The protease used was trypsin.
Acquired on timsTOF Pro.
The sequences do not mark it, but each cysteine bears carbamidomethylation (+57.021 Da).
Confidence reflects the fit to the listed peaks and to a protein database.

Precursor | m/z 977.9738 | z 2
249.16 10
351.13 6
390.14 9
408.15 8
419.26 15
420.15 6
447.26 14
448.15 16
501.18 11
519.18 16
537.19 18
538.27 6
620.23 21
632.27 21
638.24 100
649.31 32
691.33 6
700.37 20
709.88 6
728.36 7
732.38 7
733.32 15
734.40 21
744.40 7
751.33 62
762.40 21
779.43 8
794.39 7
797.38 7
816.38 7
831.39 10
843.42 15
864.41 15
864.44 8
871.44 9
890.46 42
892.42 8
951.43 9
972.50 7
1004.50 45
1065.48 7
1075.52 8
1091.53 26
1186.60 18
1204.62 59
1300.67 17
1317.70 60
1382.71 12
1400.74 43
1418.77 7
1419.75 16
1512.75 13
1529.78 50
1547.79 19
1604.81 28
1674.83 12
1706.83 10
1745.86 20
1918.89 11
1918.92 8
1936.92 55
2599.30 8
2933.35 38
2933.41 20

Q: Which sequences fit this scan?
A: YIGISDLQNSLLTEGCAT - very strong, 99%

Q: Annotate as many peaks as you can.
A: 249.16 a2 | 351.13 y3 | 390.14 y4-H2O | 408.15 y4 | 419.26 a4 | 447.26 b4 | 448.15 internal TEGC | 519.18 y5-H2O | 537.19 y5 | 620.23 y6-H2O | 638.24 y6 | 649.31 b6 | 733.32 y7-H2O | 734.40 a7 | 744.40 b7-H2O | 751.33 y7 | 762.40 b7 | 864.41 y8 | 890.46 b8 | 951.43 y9 | 1004.50 b9 | 1065.48 y10 | 1091.53 b10 | 1186.60 b11-H2O | 1204.62 b11 | 1300.67 b12-NH3 | 1317.70 b12 | 1400.74 b13-H2O | 1529.78 b14-H2O | 1547.79 b14 | 1604.81 b15

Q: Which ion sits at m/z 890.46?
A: m/z 890.46: b8, the first 8 residues (YIGISDLQ), charge 1+.

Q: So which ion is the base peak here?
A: m/z 638.24 is labelled y6, which refers to the last 6 residues (TEGCAT), charge 1+.

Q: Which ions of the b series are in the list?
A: b4, b6, b7, b8, b9, b10, b11, b12, b14 and b15.

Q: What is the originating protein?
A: Complement C3-like (LOC113097363, A0A6P6PBH0, Carassius auratus), residues 1626 to 1643.